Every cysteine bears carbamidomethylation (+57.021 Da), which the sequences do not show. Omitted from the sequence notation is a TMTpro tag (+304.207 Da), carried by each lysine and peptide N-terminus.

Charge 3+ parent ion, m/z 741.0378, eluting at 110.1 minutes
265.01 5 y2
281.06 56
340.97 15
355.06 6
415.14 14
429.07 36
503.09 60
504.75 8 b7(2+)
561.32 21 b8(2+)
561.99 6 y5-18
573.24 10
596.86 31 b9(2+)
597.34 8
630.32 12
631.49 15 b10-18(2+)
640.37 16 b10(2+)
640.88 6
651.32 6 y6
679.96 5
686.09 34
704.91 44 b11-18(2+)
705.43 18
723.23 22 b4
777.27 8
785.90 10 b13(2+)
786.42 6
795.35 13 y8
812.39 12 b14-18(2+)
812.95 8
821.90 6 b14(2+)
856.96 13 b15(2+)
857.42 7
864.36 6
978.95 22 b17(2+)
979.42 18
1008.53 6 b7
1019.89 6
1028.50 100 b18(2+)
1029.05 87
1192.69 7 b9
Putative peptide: EFAAGEVLASFGSAADEVF
Confidence in the match: 90%
Theoretical neutral mass: 2220.0911 Da
Precursor mass error: +0.2 ppm
Matched intensity: 46%
Organism: Streptomyces formicae
Precursor neutral mass: 2220.092 Da
Residues the ladder does not order: E1-A4, G5-V7, G12-S13, D16-E17

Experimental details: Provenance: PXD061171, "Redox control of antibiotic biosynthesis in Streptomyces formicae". Species sampled: Streptomyces formicae. The proteins were cleaved with trypsin. Mass spectrometer Orbitrap Eclipse, fragmentation CID. Low-resolution MS/MS; allow 0.5 m/z on fragment masses.